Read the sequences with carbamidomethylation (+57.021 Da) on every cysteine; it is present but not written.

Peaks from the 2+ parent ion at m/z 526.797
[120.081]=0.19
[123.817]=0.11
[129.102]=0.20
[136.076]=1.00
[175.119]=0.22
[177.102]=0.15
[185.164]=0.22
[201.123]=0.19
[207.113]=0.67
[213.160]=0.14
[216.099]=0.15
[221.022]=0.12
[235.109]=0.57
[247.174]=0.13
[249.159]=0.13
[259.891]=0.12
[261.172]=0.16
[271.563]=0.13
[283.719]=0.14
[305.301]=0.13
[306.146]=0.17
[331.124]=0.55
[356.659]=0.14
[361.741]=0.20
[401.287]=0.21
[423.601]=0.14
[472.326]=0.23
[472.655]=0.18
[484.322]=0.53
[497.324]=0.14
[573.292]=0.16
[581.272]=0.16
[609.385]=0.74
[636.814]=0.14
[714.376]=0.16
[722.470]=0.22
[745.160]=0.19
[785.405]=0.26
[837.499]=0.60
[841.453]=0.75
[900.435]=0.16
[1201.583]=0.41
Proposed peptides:
1. SQDIHALIR	very strong, 99%
Modified residues: none
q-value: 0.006
From protein: Protein spinster isoform X1 (LOC113498961, A0A7E5W3F1)
Position in protein: 243-251
Species: Trichoplusia ni
Order taken from the database: S1-Q2
Identified fragments:
* 175.119 = y1
* 401.287 = y3
* 472.326 = y4
* 609.385 = y5
* 722.470 = y6
* 361.741 = y6²⁺
* 837.499 = y7
* 216.099 = b2
* 331.124 = b3
* 581.272 = b5

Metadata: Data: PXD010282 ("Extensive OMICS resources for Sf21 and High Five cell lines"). Species in the dataset: Spodoptera frugiperda and Trichoplusia ni. Sample details: strain: High Five; material: cells; extract: tryptic peptides, high pH reversed-phase prefractionated; method: MaxQuant Andromeda peak list, HCD FTMS. Enzyme used for proteolysis: trypsin. Note that fragments of known charge are reported as if singly charged.